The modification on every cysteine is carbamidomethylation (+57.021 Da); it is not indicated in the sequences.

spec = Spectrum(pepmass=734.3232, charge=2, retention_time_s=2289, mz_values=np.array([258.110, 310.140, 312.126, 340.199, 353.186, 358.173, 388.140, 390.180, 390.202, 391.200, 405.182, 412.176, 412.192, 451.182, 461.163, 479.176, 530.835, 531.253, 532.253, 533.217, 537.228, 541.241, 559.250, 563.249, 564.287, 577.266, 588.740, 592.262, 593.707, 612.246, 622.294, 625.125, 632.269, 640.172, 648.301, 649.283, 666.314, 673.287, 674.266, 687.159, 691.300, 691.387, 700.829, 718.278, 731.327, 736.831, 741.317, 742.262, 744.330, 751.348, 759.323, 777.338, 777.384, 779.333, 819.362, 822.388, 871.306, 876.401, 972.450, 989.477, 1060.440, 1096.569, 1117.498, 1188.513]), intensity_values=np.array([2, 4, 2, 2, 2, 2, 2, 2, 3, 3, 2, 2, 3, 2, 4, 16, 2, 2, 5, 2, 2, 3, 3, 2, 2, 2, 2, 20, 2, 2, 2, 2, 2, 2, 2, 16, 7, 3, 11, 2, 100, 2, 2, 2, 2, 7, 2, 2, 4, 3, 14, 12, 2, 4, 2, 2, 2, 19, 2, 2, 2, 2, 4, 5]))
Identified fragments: y5 (537.228) | y7 +PG (691.300) | y8 +Q (819.362) | y9 +G (876.401) | y10 +L (989.477) | b4 (479.176) | b5 +L (592.262) | b6 +G (649.283) | b7 +Q (777.338) | b10 +PGQ[Deamidated] (1060.440) | b11 +G (1117.498) | b12 +A (1188.513) | y7-NH3 (674.266) | y10-NH3 (972.450) | b4-H2O (461.163) | b7-H2O (759.323) | a4 (451.182) | int. Q[Deamidated]GA (258.110) | int. FEL (390.202) | int. PGQ[Deamidated]GAF (559.250)
Possible sequences:
- SDFELGQPGQ[Deamidated]GAFN, 0.98
Modified residues: deamidation on Q10
Precursor mass error: +0.3 ppm
Backbone bonds with an ion: 8 of 13
Source protein: Imidazolonepropionase related amidohydrolase (CCNA_02050, A0A0H3C824)
Location: 476-489
Species: Caulobacter vibrioides

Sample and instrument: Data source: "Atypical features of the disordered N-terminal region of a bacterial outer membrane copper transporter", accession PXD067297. The sample analysed here came from Caulobacter vibrioides NA1000. Periplasmic/OM extraction with Zwittergent, FASP digestion with trypsin or trypsin/Glu-C, nanoElute C18 column, timsTOF Pro PASEF, Mascot search. The sample: strain: NA1000; medium: PYE. The proteins underwent trypsin digestion. Acquisition was done on timsTOF Pro.